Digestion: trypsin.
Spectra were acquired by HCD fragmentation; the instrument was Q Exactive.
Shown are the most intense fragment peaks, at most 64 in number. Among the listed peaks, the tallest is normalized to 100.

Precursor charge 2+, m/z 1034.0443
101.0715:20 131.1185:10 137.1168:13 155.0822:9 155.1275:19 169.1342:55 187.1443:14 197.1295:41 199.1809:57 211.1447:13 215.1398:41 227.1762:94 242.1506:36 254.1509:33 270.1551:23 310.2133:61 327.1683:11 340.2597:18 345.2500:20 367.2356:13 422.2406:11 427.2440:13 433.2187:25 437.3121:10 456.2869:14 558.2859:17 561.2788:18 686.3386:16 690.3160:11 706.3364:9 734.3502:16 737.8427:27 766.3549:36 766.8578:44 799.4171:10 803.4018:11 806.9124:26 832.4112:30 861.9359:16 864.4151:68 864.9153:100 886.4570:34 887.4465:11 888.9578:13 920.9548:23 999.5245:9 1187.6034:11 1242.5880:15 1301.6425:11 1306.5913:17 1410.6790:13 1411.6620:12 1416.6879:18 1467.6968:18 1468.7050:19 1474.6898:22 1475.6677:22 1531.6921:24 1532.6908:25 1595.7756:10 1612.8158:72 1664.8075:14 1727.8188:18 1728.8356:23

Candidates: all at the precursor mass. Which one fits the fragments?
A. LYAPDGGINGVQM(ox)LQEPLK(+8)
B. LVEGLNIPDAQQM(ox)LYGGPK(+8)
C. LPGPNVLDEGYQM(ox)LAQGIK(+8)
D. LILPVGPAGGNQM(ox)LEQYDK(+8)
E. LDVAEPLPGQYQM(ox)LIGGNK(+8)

D fits best. b and y ions matched: 1 for A, 1 for B, 2 for C, 17 for D and 1 for E.

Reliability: almost certain, 99%
Peak labels: y16^2+i (864.9153) | b2 (227.1762) | y16^2 (864.4151) | int LPV (310.2133) | a2 (199.1809) | y14^2+i (766.8578) | y14^2 (766.3549) | int PVG (254.1509) | y16-64^2 (832.4112) | y13^2 (737.8427) | y14+i (1532.6908) | y3 (433.2187) | y14 (1531.6921) | y17^2 (920.9548) | y2 (270.1551) | y16+i (1728.8356) | y13 (1474.6898) | immonium Q (101.0715) | y14-64+i (1468.7050) | y1 (155.1275) | y4 (561.2788) | y16 (1727.8188) | b3 (340.2597) | y14-64 (1467.6968) | y11 (1306.5913) | y14-64^2 (734.3502) | y11-64 (1242.5880) | y1-18 (137.1168) | int LPVG (367.2356) | y17-64^2 (888.9578) | y13-64 (1410.6790) | int PVGPA (422.2406) | y6 (803.4018) | y5 (690.3160) | b4 (437.3121)